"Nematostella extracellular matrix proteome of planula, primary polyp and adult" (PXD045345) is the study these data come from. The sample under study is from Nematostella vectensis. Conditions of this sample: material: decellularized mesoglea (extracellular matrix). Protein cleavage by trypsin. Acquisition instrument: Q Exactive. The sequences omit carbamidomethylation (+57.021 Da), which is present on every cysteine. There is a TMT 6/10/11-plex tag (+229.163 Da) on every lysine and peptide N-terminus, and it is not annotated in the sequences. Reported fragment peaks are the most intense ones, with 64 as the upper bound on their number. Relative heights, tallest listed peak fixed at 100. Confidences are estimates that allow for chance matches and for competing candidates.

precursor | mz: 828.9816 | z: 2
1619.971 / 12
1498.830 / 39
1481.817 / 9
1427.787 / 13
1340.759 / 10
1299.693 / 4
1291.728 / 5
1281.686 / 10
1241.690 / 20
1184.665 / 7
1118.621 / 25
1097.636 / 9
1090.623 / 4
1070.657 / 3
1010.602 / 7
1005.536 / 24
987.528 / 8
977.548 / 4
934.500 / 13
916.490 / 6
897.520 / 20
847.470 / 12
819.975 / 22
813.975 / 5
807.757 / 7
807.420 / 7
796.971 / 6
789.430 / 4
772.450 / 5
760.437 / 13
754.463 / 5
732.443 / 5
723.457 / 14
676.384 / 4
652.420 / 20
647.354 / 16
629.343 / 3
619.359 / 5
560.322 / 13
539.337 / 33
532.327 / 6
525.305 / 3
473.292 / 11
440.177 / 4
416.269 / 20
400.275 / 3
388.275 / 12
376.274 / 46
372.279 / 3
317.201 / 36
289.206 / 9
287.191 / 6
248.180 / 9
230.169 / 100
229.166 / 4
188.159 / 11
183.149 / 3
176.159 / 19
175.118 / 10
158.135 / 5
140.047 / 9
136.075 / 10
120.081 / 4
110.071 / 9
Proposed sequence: SVGSSLSSALYK
Confidence: 0.99
Modified residues: only the fixed ones
Monoisotopic mass: 1655.9500 Da
Error: -0.8 ppm
Backbone bonds with an ion: 11 of 11
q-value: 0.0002
From protein: VWFA domain-containing protein (NEMVEDRAFT_v1g207953, A7S7E3)
Location: 6350-6361
Order not shown by the fragments: none
Annotation:
1619.971 / 12 ?
1498.830 / 39 ?
1481.817 / 9 ?
1427.787 / 13 ?
1340.759 / 10 y11+
1299.693 / 4 ?
1291.728 / 5 ?
1281.686 / 10 b11+
1241.690 / 20 y10+
1184.665 / 7 y9+
1118.621 / 25 b10+
1097.636 / 9 y8+
1090.623 / 4 a10+
1070.657 / 3 ?
1010.602 / 7 y7+
1005.536 / 24 b9+
987.528 / 8 b9-H2O+
977.548 / 4 a9+
934.500 / 13 b8+
916.490 / 6 b8-H2O+
897.520 / 20 y6+
847.470 / 12 b7+
819.975 / 22 precursor-H2O++
813.975 / 5 ?
807.757 / 7 ?
807.420 / 7 ?
796.971 / 6 ?
789.430 / 4 ?
772.450 / 5 ?
760.437 / 13 b6+
754.463 / 5 ?
732.443 / 5 a6+
723.457 / 14 y4+
676.384 / 4 ?
652.420 / 20 y3+
647.354 / 16 b5+
629.343 / 3 b5-H2O+
619.359 / 5 a5+
560.322 / 13 b4+
539.337 / 33 y2+
532.327 / 6 a4+
525.305 / 3 ?
473.292 / 11 b3+
440.177 / 4 ?
416.269 / 20 b2+
400.275 / 3 ?
388.275 / 12 a2+
376.274 / 46 y1+
372.279 / 3 ?
317.201 / 36 b1+
289.206 / 9 a1+
287.191 / 6 ?
248.180 / 9 ?
230.169 / 100 tag ion
229.166 / 4 ?
188.159 / 11 ?
183.149 / 3 ?
176.159 / 19 ?
175.118 / 10 ?
158.135 / 5 ?
140.047 / 9 ?
136.075 / 10 Imm-Y
120.081 / 4 ?
110.071 / 9 ?